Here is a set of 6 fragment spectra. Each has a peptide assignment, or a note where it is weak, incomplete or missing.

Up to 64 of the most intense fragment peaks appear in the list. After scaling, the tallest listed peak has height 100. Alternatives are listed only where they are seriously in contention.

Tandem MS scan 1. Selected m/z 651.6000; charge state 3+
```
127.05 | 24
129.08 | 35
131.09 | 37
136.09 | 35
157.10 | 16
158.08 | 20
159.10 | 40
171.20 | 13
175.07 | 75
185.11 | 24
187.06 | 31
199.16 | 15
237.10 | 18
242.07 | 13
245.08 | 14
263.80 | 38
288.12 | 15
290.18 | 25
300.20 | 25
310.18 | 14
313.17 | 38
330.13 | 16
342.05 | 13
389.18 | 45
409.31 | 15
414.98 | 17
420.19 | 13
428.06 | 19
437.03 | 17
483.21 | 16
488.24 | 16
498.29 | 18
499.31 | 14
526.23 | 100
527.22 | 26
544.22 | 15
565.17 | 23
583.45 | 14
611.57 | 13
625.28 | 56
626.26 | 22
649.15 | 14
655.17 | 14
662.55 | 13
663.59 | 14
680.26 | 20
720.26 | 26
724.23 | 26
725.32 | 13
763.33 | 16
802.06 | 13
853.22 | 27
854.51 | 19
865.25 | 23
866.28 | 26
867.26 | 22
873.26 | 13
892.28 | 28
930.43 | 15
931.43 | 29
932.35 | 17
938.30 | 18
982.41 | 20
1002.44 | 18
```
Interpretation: unidentified

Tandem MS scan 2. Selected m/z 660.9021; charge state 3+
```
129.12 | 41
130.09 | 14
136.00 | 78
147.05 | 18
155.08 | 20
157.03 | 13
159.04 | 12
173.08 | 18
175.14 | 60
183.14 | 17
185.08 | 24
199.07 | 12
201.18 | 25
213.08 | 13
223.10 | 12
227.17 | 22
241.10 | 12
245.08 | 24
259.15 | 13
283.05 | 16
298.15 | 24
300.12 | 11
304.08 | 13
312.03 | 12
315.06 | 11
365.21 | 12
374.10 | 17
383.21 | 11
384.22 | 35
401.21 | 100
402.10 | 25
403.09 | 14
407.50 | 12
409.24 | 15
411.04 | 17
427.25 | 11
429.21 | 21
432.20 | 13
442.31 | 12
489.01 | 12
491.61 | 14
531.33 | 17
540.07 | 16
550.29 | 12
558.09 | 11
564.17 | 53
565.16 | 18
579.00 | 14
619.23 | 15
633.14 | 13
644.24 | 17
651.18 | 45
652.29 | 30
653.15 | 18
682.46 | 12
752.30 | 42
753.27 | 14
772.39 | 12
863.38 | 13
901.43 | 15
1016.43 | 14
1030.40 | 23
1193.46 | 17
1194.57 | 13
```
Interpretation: EADEEDS(ph)DEETSYPER [fairly high]; EADEEDSDEET(ph)SYPER [very low]
Modified residues: phosphorylation on S7
Precursor error: +2.6 ppm
Matched intensity: 46%
Labelled peaks under the best match:
y(3) 401.21
immonium Y 136.00
y(1) 175.14
y(4) 564.17
y(5) 651.18
y(6) 752.30
y(3)-NH3 384.22
b(2) or y(3)²⁺ 201.18
y(3)+i 402.10
b(3)-H2O 298.15
y(4)+i 565.16
a(2) 173.08
b(2)-H2O 183.14
y(6)+i 753.27
y(2) 304.08
y(1)-H2O 157.03
y(7)-H2O 863.38
y(3)-H2O 383.21

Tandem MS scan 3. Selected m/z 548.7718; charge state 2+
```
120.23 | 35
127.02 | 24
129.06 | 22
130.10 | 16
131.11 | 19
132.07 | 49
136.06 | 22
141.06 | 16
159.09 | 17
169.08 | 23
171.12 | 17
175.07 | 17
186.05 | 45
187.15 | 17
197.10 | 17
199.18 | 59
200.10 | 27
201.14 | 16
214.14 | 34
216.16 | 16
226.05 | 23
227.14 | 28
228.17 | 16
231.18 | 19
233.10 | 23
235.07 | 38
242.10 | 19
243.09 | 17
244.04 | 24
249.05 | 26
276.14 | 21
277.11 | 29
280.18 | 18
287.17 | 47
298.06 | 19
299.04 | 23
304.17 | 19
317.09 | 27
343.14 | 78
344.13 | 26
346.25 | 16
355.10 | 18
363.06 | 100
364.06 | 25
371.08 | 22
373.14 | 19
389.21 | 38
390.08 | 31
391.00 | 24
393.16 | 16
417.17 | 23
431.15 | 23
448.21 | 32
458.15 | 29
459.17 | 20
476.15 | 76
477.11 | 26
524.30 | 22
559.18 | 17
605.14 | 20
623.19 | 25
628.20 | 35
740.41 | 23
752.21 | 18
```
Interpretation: none found

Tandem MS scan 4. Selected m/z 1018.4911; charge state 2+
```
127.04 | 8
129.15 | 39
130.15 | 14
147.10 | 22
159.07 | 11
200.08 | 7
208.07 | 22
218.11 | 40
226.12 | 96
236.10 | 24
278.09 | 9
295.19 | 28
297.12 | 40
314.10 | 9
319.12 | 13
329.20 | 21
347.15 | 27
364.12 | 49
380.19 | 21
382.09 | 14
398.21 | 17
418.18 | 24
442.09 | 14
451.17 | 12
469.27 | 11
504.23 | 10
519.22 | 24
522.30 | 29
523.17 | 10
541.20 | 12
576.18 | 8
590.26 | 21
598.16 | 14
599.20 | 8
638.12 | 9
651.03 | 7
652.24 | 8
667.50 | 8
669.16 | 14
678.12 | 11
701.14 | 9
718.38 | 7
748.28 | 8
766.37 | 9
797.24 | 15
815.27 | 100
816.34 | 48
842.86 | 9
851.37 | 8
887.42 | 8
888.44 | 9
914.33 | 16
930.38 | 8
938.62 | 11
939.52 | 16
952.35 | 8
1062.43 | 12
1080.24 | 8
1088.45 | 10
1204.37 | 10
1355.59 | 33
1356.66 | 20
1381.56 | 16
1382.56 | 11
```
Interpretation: no reliable match

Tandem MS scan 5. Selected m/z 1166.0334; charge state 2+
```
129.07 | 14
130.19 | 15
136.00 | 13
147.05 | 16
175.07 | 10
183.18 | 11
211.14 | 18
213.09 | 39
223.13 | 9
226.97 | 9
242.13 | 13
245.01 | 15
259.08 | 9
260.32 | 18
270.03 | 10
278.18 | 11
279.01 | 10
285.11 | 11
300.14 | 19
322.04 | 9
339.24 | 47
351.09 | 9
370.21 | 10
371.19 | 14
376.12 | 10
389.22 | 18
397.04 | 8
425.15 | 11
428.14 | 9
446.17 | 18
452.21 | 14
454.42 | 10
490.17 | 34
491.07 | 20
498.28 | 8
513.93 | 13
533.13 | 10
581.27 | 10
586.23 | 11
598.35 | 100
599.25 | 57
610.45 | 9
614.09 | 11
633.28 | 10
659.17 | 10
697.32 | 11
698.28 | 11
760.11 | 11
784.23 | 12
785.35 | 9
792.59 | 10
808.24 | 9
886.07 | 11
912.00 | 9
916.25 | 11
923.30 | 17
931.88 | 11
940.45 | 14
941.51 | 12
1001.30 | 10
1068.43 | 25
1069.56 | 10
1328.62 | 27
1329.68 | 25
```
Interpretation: unassigned

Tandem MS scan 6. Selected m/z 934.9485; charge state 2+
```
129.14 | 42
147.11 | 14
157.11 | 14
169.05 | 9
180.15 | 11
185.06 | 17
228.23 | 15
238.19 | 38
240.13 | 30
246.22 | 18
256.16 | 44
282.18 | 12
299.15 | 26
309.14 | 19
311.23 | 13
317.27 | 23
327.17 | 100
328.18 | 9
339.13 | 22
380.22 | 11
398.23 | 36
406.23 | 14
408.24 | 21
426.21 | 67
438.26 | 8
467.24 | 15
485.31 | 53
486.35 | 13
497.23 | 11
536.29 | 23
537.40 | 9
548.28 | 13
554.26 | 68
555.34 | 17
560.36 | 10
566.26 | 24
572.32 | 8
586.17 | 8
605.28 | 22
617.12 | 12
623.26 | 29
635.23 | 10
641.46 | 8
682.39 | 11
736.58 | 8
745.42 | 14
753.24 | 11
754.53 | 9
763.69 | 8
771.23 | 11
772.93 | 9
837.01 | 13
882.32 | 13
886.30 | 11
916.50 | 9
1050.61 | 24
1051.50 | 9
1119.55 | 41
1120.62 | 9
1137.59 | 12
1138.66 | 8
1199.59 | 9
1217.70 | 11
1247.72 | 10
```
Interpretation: SPAAVKS(ph)PAEAKS(ph)PAAVK [fairly high]
Modified residues: phosphorylation on S7 and phosphorylation on S13
Precursor error: -1.1 ppm
Matched intensity: 66%
Labelled peaks:
b(4) 327.17
b(6) or y(6)-H3PO4 554.26
b(5) 426.21
y(5) 485.31
b(3) 256.16
y(1)-H2O 129.14
b(12)-H3PO4 1119.55
b(3)-H2O 238.19
a(5) 398.23
b(7)-H3PO4 623.26
a(4) or y(3)-H2O 299.15
y(11)-H3PO4 1050.61
y(3) 317.27
b(6)-H2O 536.29
b(5)-H2O 408.24
b(4)-H2O 309.14
y(2) 246.22
b(2) 185.06
y(5)-H2O 467.24
a(3) or y(2)-H2O 228.23
a(2) 157.11
y(1) 147.11
y(5)+i 486.35
y(7)-H3PO4 682.39
b(12) or y(12)-H3PO4 1217.70
b(12)-H3PO4²⁺ 560.36
y(10) 1051.50
b(12)-H2O 1199.59
b(12)-H3PO4+i 1120.62

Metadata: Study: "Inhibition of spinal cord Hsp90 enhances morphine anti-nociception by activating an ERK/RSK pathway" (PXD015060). Source organism: Mus musculus. For these measurements the instrument was Orbitrap Fusion Lumos. Fragment masses are of low resolution, good to about 0.5 m/z.